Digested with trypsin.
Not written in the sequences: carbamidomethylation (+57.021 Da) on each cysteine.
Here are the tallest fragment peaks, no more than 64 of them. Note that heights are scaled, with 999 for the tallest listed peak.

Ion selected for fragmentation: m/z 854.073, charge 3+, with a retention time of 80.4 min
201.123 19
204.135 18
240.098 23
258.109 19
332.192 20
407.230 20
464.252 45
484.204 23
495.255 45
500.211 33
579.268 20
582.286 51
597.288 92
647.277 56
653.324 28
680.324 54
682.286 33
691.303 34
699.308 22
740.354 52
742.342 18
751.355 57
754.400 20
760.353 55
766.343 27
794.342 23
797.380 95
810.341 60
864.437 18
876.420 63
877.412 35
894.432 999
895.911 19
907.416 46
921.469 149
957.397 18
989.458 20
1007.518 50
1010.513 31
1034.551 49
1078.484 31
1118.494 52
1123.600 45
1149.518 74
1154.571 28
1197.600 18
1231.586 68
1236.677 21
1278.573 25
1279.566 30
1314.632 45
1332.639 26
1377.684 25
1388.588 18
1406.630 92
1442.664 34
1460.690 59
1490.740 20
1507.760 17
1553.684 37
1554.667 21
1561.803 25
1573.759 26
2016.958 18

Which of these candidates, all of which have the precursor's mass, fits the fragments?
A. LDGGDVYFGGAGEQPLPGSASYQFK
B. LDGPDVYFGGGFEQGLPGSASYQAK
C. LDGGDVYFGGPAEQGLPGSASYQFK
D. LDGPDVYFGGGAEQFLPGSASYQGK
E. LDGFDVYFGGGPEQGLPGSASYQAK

D
Matched b and y ions by option: 0 for A, 4 for B, 5 for C, 18 for D and 0 for E.

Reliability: 0.99
Annotation: 204.135 [y2] | 332.192 [y3] | 495.255 [y4] | 582.286 [y5] | 653.324 [y6] | 740.354 [y7] | 797.380 [y8] | 894.432 [y9] | 1007.518 [y10] | 1154.571 [y11] | 597.288 [b6] | 760.353 [b7] | 907.416 [b8] | 1078.484 [b11] | 1149.518 [b12] | 1278.573 [b13] | 1406.630 [b14] | 1553.684 [b15] | 876.420 [y9-H2O] | 877.412 [y9-NH3] | 579.268 [b6-H2O] | 742.342 [b7-H2O] | 201.123 [a2] | 240.098 [int EQ-H2O] | 258.109 [int EQ] | 1279.566 [b13 isotope]
Probably co-isolated: LHLDHCNVELTQLTDVQAEYLGLASEGPYK [z=4] - 407.230 [y3] | 464.252 [y4] | 680.324 [y6] | 921.469 [y9] | 989.458 [b8] | 1034.551 [y10] | 1231.586 [b10] | 1332.639 [b11] | 1460.690 [b12]